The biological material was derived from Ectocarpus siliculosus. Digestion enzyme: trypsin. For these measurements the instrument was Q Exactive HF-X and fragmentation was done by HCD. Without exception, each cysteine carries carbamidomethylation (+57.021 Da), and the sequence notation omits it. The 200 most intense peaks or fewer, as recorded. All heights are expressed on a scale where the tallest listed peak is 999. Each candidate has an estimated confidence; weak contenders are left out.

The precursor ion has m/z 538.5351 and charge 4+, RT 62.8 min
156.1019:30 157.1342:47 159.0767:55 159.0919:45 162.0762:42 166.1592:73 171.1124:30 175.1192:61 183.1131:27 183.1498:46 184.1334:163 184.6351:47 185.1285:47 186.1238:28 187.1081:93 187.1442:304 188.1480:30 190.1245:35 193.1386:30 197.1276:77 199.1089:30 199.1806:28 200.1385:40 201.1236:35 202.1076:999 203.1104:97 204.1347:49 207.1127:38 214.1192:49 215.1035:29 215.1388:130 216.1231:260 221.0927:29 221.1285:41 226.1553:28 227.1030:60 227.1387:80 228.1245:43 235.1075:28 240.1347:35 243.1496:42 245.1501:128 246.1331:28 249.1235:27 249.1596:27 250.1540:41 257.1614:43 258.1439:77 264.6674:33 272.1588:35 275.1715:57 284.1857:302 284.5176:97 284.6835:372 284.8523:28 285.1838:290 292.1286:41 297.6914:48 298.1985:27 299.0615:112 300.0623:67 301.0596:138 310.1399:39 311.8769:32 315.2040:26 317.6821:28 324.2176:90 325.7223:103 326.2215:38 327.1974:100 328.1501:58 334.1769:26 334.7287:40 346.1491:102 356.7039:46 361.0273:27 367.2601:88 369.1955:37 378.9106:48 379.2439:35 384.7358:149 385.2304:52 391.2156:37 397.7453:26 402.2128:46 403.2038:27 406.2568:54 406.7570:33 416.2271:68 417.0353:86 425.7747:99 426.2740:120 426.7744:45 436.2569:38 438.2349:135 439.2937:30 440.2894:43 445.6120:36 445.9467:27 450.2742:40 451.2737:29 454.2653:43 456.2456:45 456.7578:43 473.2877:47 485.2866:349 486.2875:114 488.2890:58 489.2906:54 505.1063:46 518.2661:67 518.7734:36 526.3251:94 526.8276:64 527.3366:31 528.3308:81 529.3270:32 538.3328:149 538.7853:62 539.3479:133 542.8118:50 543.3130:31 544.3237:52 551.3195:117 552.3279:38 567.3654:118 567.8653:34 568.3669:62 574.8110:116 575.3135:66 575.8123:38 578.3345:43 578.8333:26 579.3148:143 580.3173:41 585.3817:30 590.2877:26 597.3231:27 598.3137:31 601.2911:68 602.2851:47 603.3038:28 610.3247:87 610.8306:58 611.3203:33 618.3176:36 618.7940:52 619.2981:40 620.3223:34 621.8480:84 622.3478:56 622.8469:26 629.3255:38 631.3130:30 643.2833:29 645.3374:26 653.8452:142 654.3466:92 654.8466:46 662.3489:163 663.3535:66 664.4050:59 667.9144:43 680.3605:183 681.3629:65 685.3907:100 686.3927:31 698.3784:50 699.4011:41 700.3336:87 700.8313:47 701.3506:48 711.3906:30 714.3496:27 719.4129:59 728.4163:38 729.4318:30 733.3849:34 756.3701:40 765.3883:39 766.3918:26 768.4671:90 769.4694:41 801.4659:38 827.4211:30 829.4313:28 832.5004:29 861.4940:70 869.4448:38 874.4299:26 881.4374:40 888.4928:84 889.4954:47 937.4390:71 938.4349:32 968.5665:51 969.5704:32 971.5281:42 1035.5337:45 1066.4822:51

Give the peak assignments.
y2 +QK = 275.1715 | y3 +Y = 438.2349 | y4 +L = 551.3195 | y5 +I = 664.4050 | y6 +H = 801.4659 | y7 +S = 888.4928 | y8 +M[Oxidation] = 1035.5337 | y8^2 = 518.2661 | y9^2 +L = 574.8110 | y10^2 +A = 610.3247 | y11^2 +S = 653.8452 | b5 = 597.3231 | b6 +T = 698.3784 | y2-H2O = 257.1614 | y2-NH3 = 258.1439 | y8-CH4SO = 971.5281 | y9-CH4SO^2 = 542.8118 | y11-CH4SO^2 = 621.8480 | y11-NH3^2 = 645.3374 | b4-H2O = 450.2742 | b5-H2O = 579.3148 | b6-H2O = 680.3605 | b7-H2O = 827.4211 | a2 = 215.1388 | y9-CH4SO^2+i = 543.3130 | y4+i = 552.3279 | y9^2+i = 575.3135 | y9^2+2i = 575.8123 | b5-H2O+i = 580.3173 | y10^2+i = 610.8306 | y11-CH4SO^2+i = 622.3478 | y11-CH4SO^2+2i = 622.8469 | y11^2+i = 654.3466 | y11^2+2i = 654.8466 | b6-H2O+i = 681.3629 | y7+i = 889.4954

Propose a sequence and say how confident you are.
EIKPETFSALM[Oxidation]SHILYQK
ID confidence: confident, 99%

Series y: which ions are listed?
y2, y3, y4, y5, y6, y7, y8, y9, y10 and y11.